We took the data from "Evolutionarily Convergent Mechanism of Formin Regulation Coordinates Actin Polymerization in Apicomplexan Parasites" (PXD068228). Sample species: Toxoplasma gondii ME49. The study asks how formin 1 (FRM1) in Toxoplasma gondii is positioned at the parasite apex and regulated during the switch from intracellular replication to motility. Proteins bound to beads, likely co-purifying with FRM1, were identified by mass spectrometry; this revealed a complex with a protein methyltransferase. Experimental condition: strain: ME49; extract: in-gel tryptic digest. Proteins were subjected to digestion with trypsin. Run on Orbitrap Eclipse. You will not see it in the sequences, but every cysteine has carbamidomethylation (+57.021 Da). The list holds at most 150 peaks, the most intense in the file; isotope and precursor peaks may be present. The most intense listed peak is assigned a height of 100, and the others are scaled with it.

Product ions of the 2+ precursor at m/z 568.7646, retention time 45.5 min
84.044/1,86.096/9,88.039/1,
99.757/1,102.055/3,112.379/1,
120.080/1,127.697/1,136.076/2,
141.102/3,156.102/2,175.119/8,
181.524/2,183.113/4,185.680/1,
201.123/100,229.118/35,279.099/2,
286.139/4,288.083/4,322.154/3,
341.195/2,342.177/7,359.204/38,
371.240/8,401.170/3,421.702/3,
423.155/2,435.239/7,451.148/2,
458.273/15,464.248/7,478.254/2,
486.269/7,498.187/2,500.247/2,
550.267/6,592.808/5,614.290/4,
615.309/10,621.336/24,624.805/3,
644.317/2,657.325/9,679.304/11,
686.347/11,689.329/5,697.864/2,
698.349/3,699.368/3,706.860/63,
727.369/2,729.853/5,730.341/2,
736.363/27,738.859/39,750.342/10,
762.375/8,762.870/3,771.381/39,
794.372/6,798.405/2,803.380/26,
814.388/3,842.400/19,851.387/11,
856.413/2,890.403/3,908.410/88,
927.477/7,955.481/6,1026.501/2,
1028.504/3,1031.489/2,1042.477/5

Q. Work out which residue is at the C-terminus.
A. R, arginine.

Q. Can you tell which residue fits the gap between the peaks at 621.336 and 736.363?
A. Spacing 115.027 -> aspartate (D), residue mass 115.027.

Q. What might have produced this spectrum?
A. DLGDDYVPSR (prob. 99%)

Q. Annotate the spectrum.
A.
- 86.096: L/I immonium
- 88.039: a1
- 136.076: Y immonium
- 175.119: y1
- 201.123: a2
- 229.118: b2
- 279.099: int. DY
- 286.139: b3
- 288.083: int. GDD
- 341.195: y3-H2O
- 342.177: y3-NH3
- 359.204: y3
- 401.170: b4
- 451.148: int. GDDY
- 458.273: y4
- 498.187: b5-H2O
- 621.336: y5
- 736.363: y6
- 851.387: y7
- 890.403: y8-H2O
- 908.410: y8

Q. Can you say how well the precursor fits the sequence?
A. The deviation from the calculated m/z of 568.7646 is +0.1 ppm.

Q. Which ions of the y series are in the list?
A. y1, y3, y4, y5, y6, y7 and y8.